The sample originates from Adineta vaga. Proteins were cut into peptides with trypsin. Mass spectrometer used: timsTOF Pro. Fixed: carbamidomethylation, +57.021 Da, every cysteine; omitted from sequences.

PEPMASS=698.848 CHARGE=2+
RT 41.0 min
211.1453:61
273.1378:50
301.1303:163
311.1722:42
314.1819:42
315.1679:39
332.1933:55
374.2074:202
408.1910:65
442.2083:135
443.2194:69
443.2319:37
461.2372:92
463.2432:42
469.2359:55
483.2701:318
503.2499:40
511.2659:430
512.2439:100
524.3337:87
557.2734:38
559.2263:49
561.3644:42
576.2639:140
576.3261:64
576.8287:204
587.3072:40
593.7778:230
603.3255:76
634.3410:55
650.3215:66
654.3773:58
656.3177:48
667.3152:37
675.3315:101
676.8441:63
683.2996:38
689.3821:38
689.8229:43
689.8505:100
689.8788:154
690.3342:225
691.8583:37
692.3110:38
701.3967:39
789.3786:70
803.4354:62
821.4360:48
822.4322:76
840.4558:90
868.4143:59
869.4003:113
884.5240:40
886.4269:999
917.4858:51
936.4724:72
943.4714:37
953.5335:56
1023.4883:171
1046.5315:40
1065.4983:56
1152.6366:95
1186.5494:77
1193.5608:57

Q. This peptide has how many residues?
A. Number of residues: 12.

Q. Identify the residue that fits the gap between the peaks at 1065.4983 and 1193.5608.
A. The residue matching the gap of 128.0625 is glutamine (Q), residue mass 128.0586.

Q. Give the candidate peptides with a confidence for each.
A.
#1 PIYHPNVDEQGK 0.99

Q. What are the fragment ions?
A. 211.15 is b2, 301.13 is internal YH, 311.17 is internal PNV, 314.18 is y3-H2O, 315.17 is y3-NH3, 332.19 is y3, 374.21 is b3, 443.22 is y4-H2O, 461.24 is y4, 483.27 is a4, 511.27 is b4, 512.24 is y9^2, 576.26 is y5, 593.78 is y10^2, 650.32 is y11^2, 675.33 is y6, 683.30 is internal PNVDEQ, 689.85 is precursor-H2O^2, 690.33 is precursor-NH3^2, 789.38 is y7, 821.44 is b7, 868.41 is y8-H2O, 869.40 is y8-NH3, 886.43 is y8, 1023.49 is y9, 1065.50 is b9, 1186.55 is y10, 1193.56 is b10

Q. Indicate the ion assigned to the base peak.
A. That's y8 at m/z 886.4269, in other words the last 8 residues (PNVDEQGK), charge 1+.